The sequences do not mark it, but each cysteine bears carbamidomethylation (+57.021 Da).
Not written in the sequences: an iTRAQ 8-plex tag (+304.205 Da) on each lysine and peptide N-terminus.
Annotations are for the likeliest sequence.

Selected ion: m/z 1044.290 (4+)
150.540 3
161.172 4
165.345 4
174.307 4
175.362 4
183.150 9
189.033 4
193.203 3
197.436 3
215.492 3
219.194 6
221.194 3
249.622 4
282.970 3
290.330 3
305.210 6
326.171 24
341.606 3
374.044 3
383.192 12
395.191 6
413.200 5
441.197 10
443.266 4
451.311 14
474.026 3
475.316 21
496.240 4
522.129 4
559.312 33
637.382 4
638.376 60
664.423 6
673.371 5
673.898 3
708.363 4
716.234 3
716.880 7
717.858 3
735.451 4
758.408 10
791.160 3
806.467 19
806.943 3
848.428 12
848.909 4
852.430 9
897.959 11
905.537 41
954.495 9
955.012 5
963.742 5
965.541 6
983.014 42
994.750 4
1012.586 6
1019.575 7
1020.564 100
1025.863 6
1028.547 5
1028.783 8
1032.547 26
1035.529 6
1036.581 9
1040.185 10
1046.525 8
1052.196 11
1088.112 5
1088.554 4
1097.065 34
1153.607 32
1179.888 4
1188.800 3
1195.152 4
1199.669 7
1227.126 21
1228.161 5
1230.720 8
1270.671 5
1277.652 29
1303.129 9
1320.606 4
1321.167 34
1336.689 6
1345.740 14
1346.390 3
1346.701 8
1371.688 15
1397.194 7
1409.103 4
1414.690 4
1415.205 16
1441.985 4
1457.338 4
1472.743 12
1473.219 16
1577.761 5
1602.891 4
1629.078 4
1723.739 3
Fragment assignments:
mz,ion
305.210,intact tag
326.171,internal-DPL
383.192,internal-PAVD
413.200,internal-PLDS
441.197,internal-DPLD
451.311,y1
475.316,b2
638.376,b3
664.423,y3
806.467,b5
848.428,y12^2
897.959,y13^2
905.537,b6
954.495,y14^2
965.541,y6
983.014,y15^2
1019.575,y7-17
1020.564,b7
1032.547,y16^2
1036.581,y7
1052.196,y26^3
1088.554,y17-17^2
1097.065,y17^2
1153.607,y18^2
1199.669,y8
1227.126,y19^2
1277.652,y20^2
1321.167,y21^2
1345.740,b10
1371.688,y22^2
1415.205,y23^2
Shortlist:
1. GIYPAVDPLDSTSTM(ox)LQ(deam)VGIVTEEHYATAENVK | almost certain
Monoisotopic mass: 4173.1289 Da; Bonds covered: 22 of 32; Protein match: ATP synthase subunit beta, chloroplastic (atpB, A0T0D2); Protein's organism: Phaeodactylum tricornutum

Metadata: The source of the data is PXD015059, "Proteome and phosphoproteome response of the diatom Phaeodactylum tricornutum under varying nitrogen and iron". Sample species: Phaeodactylum tricornutum. Recorded for this sample: material: cells. Digestion protease: trypsin. Instrument of acquisition: LTQ Orbitrap Velos.